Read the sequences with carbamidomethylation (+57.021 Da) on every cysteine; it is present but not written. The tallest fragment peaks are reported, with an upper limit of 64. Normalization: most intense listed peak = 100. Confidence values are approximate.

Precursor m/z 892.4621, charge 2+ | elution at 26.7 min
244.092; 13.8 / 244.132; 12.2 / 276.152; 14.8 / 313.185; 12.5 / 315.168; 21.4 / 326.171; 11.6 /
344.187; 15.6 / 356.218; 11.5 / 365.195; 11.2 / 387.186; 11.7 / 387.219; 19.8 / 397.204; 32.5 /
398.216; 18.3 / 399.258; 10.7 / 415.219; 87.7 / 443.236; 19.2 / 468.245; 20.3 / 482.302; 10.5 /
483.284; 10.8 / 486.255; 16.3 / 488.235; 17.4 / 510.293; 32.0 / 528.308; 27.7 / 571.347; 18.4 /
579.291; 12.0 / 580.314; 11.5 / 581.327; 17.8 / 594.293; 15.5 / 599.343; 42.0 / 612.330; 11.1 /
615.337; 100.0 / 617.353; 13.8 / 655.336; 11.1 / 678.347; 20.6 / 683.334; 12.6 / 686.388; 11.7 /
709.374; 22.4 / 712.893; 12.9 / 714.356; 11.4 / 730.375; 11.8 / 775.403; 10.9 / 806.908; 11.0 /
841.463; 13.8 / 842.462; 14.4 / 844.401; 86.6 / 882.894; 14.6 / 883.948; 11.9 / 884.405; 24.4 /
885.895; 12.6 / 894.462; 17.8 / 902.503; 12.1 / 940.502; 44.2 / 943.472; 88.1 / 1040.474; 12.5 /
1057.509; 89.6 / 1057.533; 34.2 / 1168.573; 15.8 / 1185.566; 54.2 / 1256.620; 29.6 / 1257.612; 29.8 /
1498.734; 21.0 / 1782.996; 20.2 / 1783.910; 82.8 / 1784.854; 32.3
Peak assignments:
y2 276.152
internal LAQ 313.185
internal DPI 326.171
internal LEL 356.218
y3-H2O 387.186
b4-H2O 397.204
b4 415.219
b5-H2O 510.293
b5 528.308
a6 571.347
b6-H2O 581.327
b6 599.343
y5 615.337
b7-H2O 709.374
y6 730.375
y7 844.401
precursor-NH3(2+) 883.948
b9 940.502
y8 943.472
y9-NH3 1040.474
y9 1057.509
y10 1185.566
y11 1256.620
y13 1498.734
precursor 1783.910
Peptide call: TALELAQNVNDPIEEK [secure]
PTMs: none | Molecular formula: C76H126N20O29 | Calculated mass: 1782.9000 Da | Matched intensity: 61% | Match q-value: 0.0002

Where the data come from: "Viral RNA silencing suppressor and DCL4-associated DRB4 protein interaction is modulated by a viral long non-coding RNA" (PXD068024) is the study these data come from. Origin (species): Nicotiana benthamiana. Conditions of this sample: material: leaf; treatment: TurboID-EYFP-p14 (bait); extract: streptavidin enrichment of biotinylated proteins; dose: 200 µM biotin; time: 40 h post-infiltration plus 6 h biotin; method: timsTOF Pro 2, DDA. Digestion protease: trypsin.